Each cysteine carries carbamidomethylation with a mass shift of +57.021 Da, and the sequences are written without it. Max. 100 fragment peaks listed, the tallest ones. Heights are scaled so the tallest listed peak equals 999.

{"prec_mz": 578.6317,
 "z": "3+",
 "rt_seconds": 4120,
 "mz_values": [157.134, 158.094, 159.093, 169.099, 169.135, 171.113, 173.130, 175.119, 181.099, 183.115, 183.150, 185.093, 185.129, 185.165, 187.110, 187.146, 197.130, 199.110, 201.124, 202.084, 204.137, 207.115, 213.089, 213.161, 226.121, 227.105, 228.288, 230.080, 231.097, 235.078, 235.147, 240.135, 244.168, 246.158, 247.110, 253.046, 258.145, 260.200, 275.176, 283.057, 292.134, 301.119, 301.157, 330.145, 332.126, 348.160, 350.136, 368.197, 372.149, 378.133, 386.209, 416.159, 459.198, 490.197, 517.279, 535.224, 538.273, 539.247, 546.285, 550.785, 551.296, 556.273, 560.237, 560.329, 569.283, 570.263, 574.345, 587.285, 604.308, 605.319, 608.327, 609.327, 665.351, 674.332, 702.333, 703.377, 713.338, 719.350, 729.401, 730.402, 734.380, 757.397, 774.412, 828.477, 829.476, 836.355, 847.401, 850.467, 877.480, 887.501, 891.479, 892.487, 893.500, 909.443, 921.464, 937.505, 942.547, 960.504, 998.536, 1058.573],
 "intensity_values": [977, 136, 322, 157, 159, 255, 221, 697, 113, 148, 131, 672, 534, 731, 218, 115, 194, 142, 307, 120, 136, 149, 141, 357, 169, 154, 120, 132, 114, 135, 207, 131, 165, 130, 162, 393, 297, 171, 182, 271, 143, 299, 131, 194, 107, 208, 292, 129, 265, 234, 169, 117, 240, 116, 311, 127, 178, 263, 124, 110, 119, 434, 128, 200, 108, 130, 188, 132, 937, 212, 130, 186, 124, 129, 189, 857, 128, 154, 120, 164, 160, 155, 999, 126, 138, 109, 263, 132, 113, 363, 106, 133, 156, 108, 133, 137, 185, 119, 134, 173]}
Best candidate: ALADNAYQIAVSNQQK (confident)
Modified residues: none
Theoretical neutral mass: 1732.8744 Da
Precursor error: -0.7 ppm
Share of listed intensity explained: 33%
From protein: Ubiquitin conjugation factor E4 B (A0A8R2ALX6)
Peak assignments: 275.176: y(2)+, 517.279: y(4)+, 604.308: y(5)+, 703.377: y(6)+, 774.412: y(7)+, 887.501: y(8)+, 185.129: b(2)+, 556.273: b(6)+, 719.350: b(7)+, 847.401: b(8)+, 258.145: y(2)-NH3+, 386.209: y(3)-NH3+, 587.285: y(5)-NH3+, 757.397: y(7)-NH3+, 998.536: y(9)-NH3+, 539.247: b(6)-NH3+, 157.134: a(2)+, 330.145: internal SNQ

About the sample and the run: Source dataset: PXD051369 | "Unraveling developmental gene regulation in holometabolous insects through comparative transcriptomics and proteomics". This one is from Bombyx mori. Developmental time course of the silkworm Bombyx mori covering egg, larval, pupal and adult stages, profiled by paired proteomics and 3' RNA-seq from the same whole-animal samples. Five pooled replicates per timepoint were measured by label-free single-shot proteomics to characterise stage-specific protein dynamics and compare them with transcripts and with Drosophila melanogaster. Recorded for this sample: material: whole animal; time: pupa, day 3 post-pupation; stage: pupa. Enzymatic digestion was performed using trypsin. For these measurements the instrument was Orbitrap Exploris 480 and fragmentation was done by HCD.